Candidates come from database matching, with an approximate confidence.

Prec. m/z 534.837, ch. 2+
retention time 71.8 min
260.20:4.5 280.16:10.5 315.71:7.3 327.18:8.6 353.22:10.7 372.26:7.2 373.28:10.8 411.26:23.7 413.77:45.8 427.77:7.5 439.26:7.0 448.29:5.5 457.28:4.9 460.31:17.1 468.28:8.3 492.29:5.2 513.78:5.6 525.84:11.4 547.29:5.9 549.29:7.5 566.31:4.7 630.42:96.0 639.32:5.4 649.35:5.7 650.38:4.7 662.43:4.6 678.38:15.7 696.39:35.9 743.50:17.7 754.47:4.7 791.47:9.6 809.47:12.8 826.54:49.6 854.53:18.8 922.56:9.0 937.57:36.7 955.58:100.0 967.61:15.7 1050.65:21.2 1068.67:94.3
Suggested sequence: LET[-18.0106]LGLSIIK [0.90]
Modifications: dehydration on T3 | Chemical formula: C50H89N11O14 | Monoisotopic mass: 1067.6590 Da | Cleavages seen: 8 of 9 | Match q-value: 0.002 | Order not fixed by the main ion series: G5-L6
Explained peaks: 955.58 y9, 630.42 y6, 1068.67 precursor, 826.54 y8, 413.77 y8²⁺, 937.57 y9-H2O, 696.39 b7, 411.26 a4, 743.50 y7, 460.31 y4, 678.38 b7-H2O, 809.47 b8, 525.84 precursor-H2O²⁺, 373.28 y3, 791.47 b8-H2O, 922.56 b9, 315.71 y6²⁺, 372.26 y7²⁺, 439.26 b4, 260.20 y2

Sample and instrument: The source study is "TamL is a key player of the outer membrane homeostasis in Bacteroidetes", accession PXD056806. Species sampled: Flavobacterium johnsoniae. Experimental condition: medium: CYE medium. The protease here was trypsin. Recorded on timsTOF Pro.